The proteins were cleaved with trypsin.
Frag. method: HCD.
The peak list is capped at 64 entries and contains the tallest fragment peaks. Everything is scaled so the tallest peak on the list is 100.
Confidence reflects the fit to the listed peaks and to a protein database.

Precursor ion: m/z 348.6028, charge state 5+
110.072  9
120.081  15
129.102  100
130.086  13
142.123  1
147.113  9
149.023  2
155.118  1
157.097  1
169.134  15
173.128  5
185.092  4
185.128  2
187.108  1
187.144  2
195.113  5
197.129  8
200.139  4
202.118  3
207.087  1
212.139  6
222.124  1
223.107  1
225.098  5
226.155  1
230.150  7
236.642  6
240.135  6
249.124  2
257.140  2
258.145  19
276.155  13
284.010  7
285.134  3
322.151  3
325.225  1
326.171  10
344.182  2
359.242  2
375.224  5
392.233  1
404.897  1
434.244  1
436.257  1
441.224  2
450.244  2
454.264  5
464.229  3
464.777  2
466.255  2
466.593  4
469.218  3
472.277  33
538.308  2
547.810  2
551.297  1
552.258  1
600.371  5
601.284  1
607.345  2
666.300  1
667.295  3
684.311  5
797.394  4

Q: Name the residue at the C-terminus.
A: Residue: lysine (K).

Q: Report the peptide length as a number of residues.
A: Peptide length = 15 residues.

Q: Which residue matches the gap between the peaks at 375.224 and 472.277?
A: The difference is 97.053, which corresponds to proline (P), residue mass 97.053.

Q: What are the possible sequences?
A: LTKPSHFTNIKPVEK [0.99]

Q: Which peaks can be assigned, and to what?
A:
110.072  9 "H immonium"
120.081  15 "F immonium"
129.102  100 "y1-H2O"
130.086  13 "y1-NH3"
142.123  1 "none"
147.113  9 "y1"
149.023  2 "none"
155.118  1 "none"
157.097  1 "none"
169.134  15 "none"
173.128  5 "none"
185.092  4 "none"
185.128  2 "none"
187.108  1 "none"
187.144  2 "a2"
195.113  5 "none"
197.129  8 "b2-H2O"
200.139  4 "none"
202.118  3 "none"
207.087  1 "none"
212.139  6 "none"
222.124  1 "none"
223.107  1 "none"
225.098  5 "none"
226.155  1 "none"
230.150  7 "none"
236.642  6 "y4++"
240.135  6 "none"
249.124  2 "none"
257.140  2 "none"
258.145  19 "y2-H2O"
276.155  13 "y2"
284.010  7 "none"
285.134  3 "none"
322.151  3 "int. PSH"
325.225  1 "b3-H2O"
326.171  10 "int. PVE"
344.182  2 "none"
359.242  2 "none"
375.224  5 "y3"
392.233  1 "none"
404.897  1 "y10+++"
434.244  1 "none"
436.257  1 "none"
441.224  2 "none"
450.244  2 "int. KPSH"
454.264  5 "y4-H2O"
464.229  3 "none"
464.777  2 "y8++"
466.255  2 "y12+++"
466.593  4 "none"
469.218  3 "int. PSHF"
472.277  33 "y4"
538.308  2 "y9++"
547.810  2 "none"
551.297  1 "none"
552.258  1 "none"
600.371  5 "y5"
601.284  1 "none"
607.345  2 "none"
666.300  1 "none"
667.295  3 "none"
684.311  5 "int. PSHFTN"
797.394  4 "none"

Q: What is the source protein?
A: Zinc finger E-box-binding homeobox 2 (ZEB2, O60315), residues 760 to 774.

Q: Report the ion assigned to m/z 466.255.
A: The signal at m/z 466.255 is annotated y12+++: the last 12 residues (PSHFTNIKPVEK), charge 3+.

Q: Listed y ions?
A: y1, y2, y3, y4, y5, y8, y9, y10 and y12.